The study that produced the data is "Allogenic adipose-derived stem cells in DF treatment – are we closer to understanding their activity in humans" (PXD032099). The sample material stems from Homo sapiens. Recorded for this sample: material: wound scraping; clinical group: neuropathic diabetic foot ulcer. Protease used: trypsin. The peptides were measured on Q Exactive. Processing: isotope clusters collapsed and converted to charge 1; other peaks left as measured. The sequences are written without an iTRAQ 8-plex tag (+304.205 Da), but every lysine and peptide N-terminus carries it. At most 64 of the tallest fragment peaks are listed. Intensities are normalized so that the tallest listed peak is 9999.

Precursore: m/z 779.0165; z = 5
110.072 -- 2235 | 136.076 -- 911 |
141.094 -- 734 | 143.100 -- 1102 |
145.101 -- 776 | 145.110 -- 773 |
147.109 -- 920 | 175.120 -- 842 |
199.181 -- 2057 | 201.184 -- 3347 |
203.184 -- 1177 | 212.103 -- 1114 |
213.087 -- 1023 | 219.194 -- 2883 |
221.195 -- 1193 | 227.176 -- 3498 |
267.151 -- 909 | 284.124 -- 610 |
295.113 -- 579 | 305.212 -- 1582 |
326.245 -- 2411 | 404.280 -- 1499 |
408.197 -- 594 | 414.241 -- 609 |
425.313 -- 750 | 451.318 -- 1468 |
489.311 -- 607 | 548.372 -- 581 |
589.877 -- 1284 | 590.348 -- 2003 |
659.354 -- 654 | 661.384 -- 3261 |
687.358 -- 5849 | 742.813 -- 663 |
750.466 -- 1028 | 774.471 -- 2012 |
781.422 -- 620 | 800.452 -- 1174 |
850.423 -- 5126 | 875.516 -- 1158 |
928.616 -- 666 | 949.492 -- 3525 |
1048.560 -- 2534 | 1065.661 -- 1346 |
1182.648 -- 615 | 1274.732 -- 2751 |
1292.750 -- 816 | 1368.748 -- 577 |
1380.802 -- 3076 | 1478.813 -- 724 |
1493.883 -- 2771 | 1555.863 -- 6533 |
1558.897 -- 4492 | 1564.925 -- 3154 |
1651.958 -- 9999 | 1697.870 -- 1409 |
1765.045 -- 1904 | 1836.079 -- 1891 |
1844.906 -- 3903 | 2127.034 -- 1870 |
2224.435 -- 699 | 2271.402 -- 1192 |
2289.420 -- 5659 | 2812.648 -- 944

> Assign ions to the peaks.
175.120	y1
1065.661	y6
589.877	y7++
1380.802	y9
1493.883	y10
1564.925	y11
1651.958	y12
1765.045	y13
1836.079	y14
404.280	b1
590.348	b3
661.384	b4
774.471	b5
875.516	b6
1368.748	b11
1697.870	b14
1844.906	b15
2127.034	b18
110.072	imm. H
305.212	intact tag

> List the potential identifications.
VADALTN(deam)AVAHVDDM(ox)PNALSALSDLHAHKLR, 85%

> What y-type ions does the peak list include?
y1, y6, y7, y9, y10, y11, y12, y13 and y14.

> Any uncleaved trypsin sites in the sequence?
Cleavage did not occur after K29; the total is 1.

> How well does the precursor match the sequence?
Calculated m/z: 779.0187; error: -2.8 ppm.